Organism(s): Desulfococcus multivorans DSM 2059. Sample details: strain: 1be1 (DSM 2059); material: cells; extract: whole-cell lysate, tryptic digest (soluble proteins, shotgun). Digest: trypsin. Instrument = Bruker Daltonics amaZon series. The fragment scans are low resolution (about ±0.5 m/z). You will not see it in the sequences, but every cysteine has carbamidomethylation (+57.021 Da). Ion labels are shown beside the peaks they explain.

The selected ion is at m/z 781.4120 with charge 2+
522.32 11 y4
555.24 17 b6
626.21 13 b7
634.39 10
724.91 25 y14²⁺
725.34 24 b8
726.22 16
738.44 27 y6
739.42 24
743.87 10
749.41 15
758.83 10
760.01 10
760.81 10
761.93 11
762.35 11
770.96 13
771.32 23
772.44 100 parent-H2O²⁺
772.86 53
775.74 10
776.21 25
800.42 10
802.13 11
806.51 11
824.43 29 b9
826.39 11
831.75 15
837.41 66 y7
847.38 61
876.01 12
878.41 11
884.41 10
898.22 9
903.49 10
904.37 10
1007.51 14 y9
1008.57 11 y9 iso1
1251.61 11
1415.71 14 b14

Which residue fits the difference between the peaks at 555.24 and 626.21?
The residue mass of alanine (A) is 71.04, which matches the gap of 70.97.

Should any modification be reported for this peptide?
No, nothing to report.

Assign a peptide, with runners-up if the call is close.
IPTGADAVVSEEFVK (very high, 99%)

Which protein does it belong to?
Molybdopterin molybdenumtransferase (dsmv_1830, S7TXN2), residues 107 to 121.